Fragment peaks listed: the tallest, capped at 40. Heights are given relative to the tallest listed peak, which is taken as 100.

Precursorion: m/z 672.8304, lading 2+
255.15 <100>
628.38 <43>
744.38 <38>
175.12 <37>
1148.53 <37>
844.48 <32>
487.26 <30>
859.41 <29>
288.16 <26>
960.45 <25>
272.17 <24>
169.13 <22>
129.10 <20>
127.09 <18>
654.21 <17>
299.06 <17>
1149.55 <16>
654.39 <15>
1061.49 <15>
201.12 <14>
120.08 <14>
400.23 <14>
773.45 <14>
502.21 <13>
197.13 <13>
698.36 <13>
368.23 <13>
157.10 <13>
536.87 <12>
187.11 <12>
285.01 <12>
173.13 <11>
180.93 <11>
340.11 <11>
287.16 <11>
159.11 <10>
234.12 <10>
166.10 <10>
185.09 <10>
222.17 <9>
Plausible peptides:
  VPSTTDAWSPQR - 0.99
Modified residues: none; Formula: C58H89N17O20; Monoisotopic mass: 1343.6470 Da; Precursor error: -0.5 ppm; Share of listed intensity explained: 34%; Protein match: Lankamycin synthase (PTSG_07899, F2UGN1); Location: 2864-2875; Measured neutral mass: 1343.646 Da; Order not fixed by the main ion series: V1-P2, A7-W8, P10-Q11
What each peak is: y1 at 175.12 | y3 at 400.23 | y4 at 487.26 | y6 at 744.38 | y7 at 859.41 | y8 at 960.45 | y9 at 1061.49 | y10 at 1148.53 | b2 at 197.13 | a2 at 169.13 | internal-PSTTD at 502.21

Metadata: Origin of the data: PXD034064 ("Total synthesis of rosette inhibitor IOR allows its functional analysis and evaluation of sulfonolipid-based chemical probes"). Digestion enzyme: trypsin.